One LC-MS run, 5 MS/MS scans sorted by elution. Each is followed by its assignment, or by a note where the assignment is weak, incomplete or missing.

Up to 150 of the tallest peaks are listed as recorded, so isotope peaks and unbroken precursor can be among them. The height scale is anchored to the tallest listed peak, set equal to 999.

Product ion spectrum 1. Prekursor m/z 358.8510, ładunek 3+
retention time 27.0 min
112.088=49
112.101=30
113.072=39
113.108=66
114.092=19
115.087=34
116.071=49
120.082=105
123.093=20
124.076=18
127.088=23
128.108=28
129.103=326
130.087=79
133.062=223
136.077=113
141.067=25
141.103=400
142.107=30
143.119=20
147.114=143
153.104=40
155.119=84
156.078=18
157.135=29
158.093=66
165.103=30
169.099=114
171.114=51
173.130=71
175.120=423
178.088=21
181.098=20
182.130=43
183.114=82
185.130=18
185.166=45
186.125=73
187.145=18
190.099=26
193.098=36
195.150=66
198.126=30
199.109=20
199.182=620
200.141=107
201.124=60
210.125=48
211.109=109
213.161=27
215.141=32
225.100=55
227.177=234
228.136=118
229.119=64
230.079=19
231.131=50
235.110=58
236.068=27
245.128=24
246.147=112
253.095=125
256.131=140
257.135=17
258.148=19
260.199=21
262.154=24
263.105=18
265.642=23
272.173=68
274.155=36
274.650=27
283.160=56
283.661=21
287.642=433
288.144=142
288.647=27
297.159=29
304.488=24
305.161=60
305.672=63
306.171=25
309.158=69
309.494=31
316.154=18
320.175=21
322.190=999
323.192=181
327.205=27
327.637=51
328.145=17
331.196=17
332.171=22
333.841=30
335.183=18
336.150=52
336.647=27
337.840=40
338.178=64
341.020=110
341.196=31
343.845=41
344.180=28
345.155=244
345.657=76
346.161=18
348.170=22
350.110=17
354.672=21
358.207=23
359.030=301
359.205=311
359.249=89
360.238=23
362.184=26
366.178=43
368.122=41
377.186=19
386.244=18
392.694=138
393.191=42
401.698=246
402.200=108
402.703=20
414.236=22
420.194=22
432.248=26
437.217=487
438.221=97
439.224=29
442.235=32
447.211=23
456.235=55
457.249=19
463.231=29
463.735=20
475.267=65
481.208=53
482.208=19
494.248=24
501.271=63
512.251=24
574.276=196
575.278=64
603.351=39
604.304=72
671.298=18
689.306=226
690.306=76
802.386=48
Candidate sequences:
1) SK[Carbamidomethyl]LDHDFR	50%
2) [Carbamidomethyl]-SKLDHDFR	20%
3) something unlisted	30%
Interpreted peaks, assuming the first:
- 112.088: imm. R-17
- 120.082: imm. F
- 158.093: y1-17
- 175.120: y1
- 201.124: internal LD-28
- 225.100: internal DH-28
- 229.119: internal LD
- 235.110: internal DF-28
- 253.095: internal DH
- 256.131: b2-17
- 257.135: b2-17 iso1
- 263.105: internal DF
- 287.642: y4^2
- 288.144: y4^2 iso1
- 288.647: y4^2 iso2
- 305.161: y2-17
- 322.190: y2
- 323.192: y2 iso1
- 336.150: y5-18^2
- 345.155: y5^2
- 345.657: y5^2 iso1
- 346.161: y5^2 iso2
- 366.178: internal LDH
- 368.122: internal DHD
- 377.186: b6^2
- 386.244: b3
- 392.694: y6-18^2
- 393.191: y6-18^2 iso1
- 401.698: y6^2
- 402.200: y6^2 iso1
- 402.703: y6^2 iso2
- 414.236: internal K[Carbamidomethyl]LD
- 420.194: y3-17
- 437.217: y3
- 438.221: y3 iso1
- 439.224: y3 iso2
- 481.208: internal LDHD
- 482.208: internal LDHD iso1
- 501.271: b4
- 574.276: y4
- 575.278: y4 iso1
- 671.298: y5-18
- 689.306: y5
- 690.306: y5 iso1
- 802.386: y6

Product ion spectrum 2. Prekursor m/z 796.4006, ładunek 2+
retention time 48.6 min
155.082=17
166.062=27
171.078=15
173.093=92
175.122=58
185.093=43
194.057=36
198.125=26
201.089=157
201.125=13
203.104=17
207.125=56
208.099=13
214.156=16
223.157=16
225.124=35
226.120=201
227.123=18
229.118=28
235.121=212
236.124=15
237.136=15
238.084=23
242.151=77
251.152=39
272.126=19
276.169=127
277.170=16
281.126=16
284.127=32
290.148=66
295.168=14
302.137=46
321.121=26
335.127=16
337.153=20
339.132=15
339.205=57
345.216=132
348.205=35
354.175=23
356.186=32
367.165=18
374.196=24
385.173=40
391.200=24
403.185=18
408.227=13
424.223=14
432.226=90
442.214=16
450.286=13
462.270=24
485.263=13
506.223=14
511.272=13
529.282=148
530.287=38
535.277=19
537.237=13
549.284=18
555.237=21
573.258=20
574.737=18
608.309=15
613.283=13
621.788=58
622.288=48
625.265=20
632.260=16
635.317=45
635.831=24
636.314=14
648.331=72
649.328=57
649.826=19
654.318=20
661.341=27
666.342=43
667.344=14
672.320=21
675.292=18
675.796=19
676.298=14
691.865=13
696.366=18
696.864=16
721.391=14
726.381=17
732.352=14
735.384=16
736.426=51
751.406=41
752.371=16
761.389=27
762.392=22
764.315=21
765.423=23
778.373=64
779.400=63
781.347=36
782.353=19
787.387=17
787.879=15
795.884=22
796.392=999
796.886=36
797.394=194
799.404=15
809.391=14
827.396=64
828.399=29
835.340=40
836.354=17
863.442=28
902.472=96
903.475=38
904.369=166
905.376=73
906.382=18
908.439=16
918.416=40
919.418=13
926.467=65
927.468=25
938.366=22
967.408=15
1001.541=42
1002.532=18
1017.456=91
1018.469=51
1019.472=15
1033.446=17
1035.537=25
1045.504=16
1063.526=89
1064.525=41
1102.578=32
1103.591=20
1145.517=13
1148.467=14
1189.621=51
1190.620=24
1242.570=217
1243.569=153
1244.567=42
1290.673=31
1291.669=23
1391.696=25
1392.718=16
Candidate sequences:
1) AETTSTVHVHPHLY	99%
Chemical formula: C71H106N20O22 | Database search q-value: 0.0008 | Residues whose order the peaks leave open: A1-E2, S5-T6, L13-Y14
Interpreted peaks:
- 173.093: a2
- 201.089: b2
- 284.127: b3-18
- 295.168: y2
- 302.137: b3
- 348.205: internal PHL
- 374.196: internal HVH
- 385.173: b4-18
- 403.185: b4
- 432.226: y3
- 485.263: internal HPHL
- 511.272: y4-18
- 529.282: y4
- 530.287: y4 iso1
- 573.258: b6-18
- 666.342: y5
- 667.344: y5 iso1
- 672.320: b7-18
- 696.366: y12^2
- 696.864: y12^2 iso1
- 799.404: a8
- 809.391: b8-18
- 827.396: b8
- 828.399: b8 iso1
- 902.472: y7
- 903.475: y7 iso1
- 926.467: b9
- 927.468: b9 iso1
- 1001.541: y8
- 1035.537: a10
- 1063.526: b10
- 1064.525: b10 iso1
- 1189.621: y10
- 1190.620: y10 iso1
- 1290.673: y11
- 1291.669: y11 iso1
- 1392.718: b13-18

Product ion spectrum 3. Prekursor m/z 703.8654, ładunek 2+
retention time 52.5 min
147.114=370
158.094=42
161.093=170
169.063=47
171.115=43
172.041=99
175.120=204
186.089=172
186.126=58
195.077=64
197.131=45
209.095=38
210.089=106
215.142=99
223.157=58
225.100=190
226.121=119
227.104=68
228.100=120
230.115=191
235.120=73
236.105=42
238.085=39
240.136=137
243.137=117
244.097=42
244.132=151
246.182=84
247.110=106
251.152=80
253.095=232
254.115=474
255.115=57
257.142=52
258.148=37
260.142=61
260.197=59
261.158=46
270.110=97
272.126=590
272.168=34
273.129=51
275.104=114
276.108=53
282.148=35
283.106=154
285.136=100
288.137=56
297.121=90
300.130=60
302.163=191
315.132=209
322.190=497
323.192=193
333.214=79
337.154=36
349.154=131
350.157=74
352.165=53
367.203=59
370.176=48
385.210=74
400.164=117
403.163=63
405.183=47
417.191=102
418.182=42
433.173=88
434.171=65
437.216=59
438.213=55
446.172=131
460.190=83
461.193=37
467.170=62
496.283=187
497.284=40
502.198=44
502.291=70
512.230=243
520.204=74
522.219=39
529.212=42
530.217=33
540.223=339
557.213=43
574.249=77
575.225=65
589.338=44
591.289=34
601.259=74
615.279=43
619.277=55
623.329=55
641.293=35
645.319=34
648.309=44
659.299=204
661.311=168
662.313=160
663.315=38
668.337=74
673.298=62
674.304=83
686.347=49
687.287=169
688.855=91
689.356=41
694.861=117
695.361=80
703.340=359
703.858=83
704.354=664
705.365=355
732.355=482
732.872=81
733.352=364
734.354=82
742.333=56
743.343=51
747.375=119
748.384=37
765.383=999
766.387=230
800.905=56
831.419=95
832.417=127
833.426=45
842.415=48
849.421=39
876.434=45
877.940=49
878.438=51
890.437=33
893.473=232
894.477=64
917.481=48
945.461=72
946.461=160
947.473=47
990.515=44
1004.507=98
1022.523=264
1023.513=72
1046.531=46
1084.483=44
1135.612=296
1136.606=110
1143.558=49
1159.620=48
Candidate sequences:
1) [Acetyl]-TQIEKPGDYSVK	90%
Chemical formula: C62H99N15O22 | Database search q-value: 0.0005 | Residues whose order the peaks leave open: T1-Q2, G7-D8
Interpreted peaks:
- 147.114: y1
- 244.132: a2
- 246.182: y2
- 254.115: b2-18
- 270.110: internal PGD
- 272.126: b2
- 273.129: b2 iso1
- 333.214: y3
- 367.203: b3-18
- 385.210: b3
- 433.173: internal PGDY
- 496.283: y4
- 497.284: y4 iso1
- 520.204: internal PGDYS
- 619.277: internal PGDYSV
- 623.329: y11-18^2
- 668.337: y6
- 694.861: precursor-18^2
- 695.361: precursor-18^2 iso1
- 747.375: y7-18
- 748.384: y7-18 iso1
- 765.383: y7
- 766.387: y7 iso1
- 893.473: y8
- 894.477: y8 iso1
- 1004.507: y9-18
- 1022.523: y9
- 1135.612: y10
- 1136.606: y10 iso1

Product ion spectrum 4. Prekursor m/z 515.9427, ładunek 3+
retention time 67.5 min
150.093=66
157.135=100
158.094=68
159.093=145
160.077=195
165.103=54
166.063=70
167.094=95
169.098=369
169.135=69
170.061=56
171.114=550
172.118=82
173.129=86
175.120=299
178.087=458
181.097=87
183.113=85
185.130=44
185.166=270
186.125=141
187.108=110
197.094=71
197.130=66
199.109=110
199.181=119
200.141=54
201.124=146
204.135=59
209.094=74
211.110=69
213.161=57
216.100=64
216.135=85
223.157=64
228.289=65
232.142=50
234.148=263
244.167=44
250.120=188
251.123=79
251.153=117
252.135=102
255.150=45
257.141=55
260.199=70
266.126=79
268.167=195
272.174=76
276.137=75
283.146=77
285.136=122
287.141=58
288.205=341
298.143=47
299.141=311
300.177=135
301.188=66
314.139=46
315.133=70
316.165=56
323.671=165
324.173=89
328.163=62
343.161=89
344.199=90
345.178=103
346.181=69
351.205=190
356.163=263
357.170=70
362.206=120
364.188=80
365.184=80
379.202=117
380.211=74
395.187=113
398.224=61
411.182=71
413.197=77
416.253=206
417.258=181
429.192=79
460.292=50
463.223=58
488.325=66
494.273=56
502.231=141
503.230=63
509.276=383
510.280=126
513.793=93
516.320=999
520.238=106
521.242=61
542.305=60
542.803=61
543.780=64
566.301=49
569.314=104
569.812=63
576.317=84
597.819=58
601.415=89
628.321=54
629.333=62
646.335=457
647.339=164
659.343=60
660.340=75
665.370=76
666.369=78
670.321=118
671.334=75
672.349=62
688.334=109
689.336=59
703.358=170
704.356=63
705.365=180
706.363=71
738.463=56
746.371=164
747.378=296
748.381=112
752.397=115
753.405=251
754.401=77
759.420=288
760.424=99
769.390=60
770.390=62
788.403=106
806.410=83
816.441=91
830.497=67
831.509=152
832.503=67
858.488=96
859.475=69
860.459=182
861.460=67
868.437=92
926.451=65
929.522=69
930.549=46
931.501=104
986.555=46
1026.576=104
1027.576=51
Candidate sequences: unknown

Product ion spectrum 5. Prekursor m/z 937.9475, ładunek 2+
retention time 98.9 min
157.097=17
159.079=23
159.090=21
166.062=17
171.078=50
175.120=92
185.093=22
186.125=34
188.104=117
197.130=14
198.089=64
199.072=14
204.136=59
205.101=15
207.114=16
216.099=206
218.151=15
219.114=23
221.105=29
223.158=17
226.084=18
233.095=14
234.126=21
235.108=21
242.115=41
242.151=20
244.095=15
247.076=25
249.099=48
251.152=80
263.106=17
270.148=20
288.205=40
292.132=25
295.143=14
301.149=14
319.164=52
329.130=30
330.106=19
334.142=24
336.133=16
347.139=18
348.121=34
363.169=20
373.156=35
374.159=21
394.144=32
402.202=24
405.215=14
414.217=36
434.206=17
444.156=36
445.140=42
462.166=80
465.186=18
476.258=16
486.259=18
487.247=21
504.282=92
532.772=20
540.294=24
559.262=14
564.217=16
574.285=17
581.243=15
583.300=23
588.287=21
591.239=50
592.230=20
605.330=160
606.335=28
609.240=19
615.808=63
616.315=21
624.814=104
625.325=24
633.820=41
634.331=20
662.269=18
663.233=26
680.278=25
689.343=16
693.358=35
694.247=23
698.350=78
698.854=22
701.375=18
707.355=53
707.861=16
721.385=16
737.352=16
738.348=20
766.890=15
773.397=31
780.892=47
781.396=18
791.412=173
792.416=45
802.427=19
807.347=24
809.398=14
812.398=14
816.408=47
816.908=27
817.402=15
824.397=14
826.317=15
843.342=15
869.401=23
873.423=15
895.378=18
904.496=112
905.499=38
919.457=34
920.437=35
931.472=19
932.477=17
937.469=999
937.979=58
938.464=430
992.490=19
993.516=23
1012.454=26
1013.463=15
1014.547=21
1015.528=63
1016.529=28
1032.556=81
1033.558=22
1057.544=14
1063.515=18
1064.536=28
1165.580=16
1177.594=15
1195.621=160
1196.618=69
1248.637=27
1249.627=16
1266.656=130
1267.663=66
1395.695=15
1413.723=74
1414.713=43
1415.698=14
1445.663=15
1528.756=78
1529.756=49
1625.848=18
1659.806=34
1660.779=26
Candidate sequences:
1) NTMDFAYQLWTK[Carbamidomethyl]DGK	90%
Chemical formula: C84H123N21O26S | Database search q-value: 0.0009 | Residues whose order the peaks leave open: N1-T2, G14-K15
Interpreted peaks:
- 159.090: imm. W
- 186.125: y2-18
- 188.104: a2
- 198.089: b2-18
- 199.072: b2-17
- 204.136: y2
- 205.101: internal TM-28
- 207.114: internal AY-28
- 216.099: b2
- 219.114: internal FA
- 233.095: internal TM
- 235.108: internal AY
- 242.151: internal QL
- 247.076: internal MD
- 263.106: internal DF
- 292.132: internal YQ
- 301.149: y3-18
- 319.164: y3
- 329.130: b3-18
- 334.142: internal DFA
- 347.139: b3
- 363.169: internal AYQ
- 394.144: internal MDF
- 402.202: internal TK[Carbamidomethyl]D
- 405.215: internal YQL
- 444.156: b4-18
- 445.140: b4-17
- 462.166: b4
- 465.186: internal MDFA
- 476.258: internal AYQL
- 504.282: y4
- 581.243: a5
- 588.287: internal WTK[Carbamidomethyl]D
- 605.330: y5
- 606.335: y5 iso1
- 609.240: b5
- 625.325: y10-17^2
- 662.269: b6-18
- 680.278: b6
- 773.397: y6-18
- 791.412: y6
- 792.416: y6 iso1
- 826.317: b7-17
- 843.342: b7
- 904.496: y7
- 905.499: y7 iso1
- 1014.547: y8-18
- 1015.528: y8-17
- 1016.529: y8-17 iso1
- 1032.556: y8
- 1033.558: y8 iso1
- 1195.621: y9
- 1196.618: y9 iso1
- 1248.637: y10-18
- 1266.656: y10
- 1267.663: y10 iso1
- 1413.723: y11
- 1528.756: y12
- 1529.756: y12 iso1
- 1659.806: y13

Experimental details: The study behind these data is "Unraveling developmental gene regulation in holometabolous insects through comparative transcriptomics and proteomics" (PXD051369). This one is from Bombyx mori. Experimental condition: material: whole animal; time: egg, freshly laid (white); stage: egg. The proteins were cleaved with trypsin. Instrument used: Orbitrap Exploris 480. Fragmentation used: HCD.